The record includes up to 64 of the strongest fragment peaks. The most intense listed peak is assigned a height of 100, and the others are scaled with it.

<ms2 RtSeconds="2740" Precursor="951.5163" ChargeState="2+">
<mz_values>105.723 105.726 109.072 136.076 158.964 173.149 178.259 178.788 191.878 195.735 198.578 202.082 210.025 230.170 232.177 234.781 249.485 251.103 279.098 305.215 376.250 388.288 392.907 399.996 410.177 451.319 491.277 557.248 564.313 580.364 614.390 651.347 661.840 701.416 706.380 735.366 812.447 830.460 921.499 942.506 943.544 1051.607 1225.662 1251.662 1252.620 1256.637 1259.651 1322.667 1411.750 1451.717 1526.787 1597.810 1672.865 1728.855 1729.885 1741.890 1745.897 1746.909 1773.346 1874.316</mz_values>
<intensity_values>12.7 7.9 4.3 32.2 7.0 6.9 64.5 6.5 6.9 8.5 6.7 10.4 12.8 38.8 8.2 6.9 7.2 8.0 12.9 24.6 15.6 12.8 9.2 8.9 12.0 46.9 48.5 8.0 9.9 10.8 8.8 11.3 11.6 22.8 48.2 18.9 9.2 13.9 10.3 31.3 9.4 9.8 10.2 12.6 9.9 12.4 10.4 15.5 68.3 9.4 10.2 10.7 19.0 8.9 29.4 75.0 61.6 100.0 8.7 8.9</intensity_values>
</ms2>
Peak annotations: y1 +K(tmtpro) (451.319), y2 +E (580.364), y6 (1051.607), y8 +SS (1225.662), y9 +W (1411.750), y9++ (706.380), y10 +D (1526.787), b1 +(tmtpro)-A (376.250), b2 +D (491.277), b9 (1322.667), b9++ (661.840), b10 +E (1451.717), y5-NH3 (921.499), precursor-H2O++ (942.506), tag ion (305.215)
Rank 1: (tmtpro)-ADWSSLSRDEK(tmtpro) (prob. 99%)
Calculated mass: 1901.0140 Da | Error: +2.1 ppm | Bond coverage: 6 of 10 | Stretches of unproven order: L6-D9

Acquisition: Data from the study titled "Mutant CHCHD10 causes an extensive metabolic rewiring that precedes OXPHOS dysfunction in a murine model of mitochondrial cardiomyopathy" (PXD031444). The specimen is from Mus musculus. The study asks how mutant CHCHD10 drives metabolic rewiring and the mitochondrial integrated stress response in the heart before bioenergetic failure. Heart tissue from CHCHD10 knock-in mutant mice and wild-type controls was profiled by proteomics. Digestion was done with trypsin. Instrument and fragmentation method: Orbitrap Fusion Lumos, HCD.